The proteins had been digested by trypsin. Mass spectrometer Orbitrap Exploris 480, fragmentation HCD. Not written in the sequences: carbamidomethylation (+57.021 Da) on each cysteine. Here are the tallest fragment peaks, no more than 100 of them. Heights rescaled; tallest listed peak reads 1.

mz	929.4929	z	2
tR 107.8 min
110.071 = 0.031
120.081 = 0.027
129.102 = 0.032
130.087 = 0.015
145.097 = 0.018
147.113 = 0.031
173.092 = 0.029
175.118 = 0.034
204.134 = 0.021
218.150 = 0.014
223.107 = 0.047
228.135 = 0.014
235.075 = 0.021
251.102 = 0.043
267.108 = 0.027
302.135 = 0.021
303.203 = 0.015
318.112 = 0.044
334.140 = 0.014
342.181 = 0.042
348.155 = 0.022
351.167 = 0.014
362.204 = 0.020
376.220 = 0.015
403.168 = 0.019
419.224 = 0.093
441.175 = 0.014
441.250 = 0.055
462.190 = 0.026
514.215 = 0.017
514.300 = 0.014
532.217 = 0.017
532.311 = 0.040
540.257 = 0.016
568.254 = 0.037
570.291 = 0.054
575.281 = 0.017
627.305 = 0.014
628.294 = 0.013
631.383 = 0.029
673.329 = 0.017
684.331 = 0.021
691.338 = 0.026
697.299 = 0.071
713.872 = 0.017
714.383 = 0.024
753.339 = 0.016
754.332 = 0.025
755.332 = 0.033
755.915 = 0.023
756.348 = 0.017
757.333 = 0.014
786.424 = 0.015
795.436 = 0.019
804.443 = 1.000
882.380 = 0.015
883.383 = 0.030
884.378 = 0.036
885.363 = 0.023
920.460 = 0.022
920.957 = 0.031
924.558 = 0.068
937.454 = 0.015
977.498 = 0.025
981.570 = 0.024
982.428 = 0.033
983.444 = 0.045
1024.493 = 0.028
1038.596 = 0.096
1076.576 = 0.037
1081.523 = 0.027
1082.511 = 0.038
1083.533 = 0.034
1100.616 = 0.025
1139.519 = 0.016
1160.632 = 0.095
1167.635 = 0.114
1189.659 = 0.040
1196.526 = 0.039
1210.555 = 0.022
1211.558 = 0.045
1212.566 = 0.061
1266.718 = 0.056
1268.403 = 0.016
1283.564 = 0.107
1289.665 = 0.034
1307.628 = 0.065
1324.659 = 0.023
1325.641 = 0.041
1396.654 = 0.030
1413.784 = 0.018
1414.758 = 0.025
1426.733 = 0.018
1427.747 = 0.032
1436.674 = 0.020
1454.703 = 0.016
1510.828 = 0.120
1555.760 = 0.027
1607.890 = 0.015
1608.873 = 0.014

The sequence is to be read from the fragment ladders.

Precursor: m/z 929.4929; charge: 2+; neutral mass: 1856.971 Da.

We read the y series from the C-terminus, starting from water plus a proton (19.018):
y1 147.113: +128.095 = K
y2 204.134: +57.021 = G
y4 362.204: +158.070 = possibly A + S, or G + T
y5 419.224: +57.020 = G
y6 532.311: +113.087 = L/I
y7 631.383: +99.072 = V
y? 924.558: +293.175 = possibly H + R
y? 981.570: +57.012 = G
y? 1038.596: +57.026 = G
y? 1167.635: +129.039 = E
y? 1266.718: +99.083 = V
y? 1413.784: +147.066 = F
y? 1510.828: +97.044 = P
y? 1607.890: +97.062 = P
Difference between MH+ and the last y ion: 250.09 = possibly S + Y

b series | from N-terminus | start H+ (1.007):
b2 251.102: +250.095 = possibly S + Y
b3 348.155: +97.053 = P
b? 691.338: +343.183 = a stretch of undetermined residues

Together the steps give [250.095]PPFVEGG[293.175]VLG[158.070]GK, with each open stretch written as its mass. L = Leu or Ile.

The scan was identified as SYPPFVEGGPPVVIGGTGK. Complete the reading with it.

250.095 = SY (calculated 250.095)
293.175 = PPV (calculated 293.174)
158.070 = GT (calculated 158.069)
The peptide's calculated mass is 1856.967 Da.

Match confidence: 0.99
Identified fragments:
120.081 immonium F
129.102 y1-H2O
130.087 y1-NH3
147.113 y1
204.134 y2
223.107 a2
228.135 internal IGG
251.102 b2
342.181 internal PPF
348.155 b3
362.204 y4
419.224 y5
441.250 internal PPFV
514.300 y6-H2O
532.311 y6
570.291 internal PPFVE
631.383 y7
673.329 b6-H2O
691.338 b6
755.915 y16^2
795.436 y17-H2O^2
804.443 y17^2
924.558 y10
981.570 y11
1038.596 y12
1167.635 y13
1266.718 y14
1413.784 y15
1510.828 y16
1607.890 y17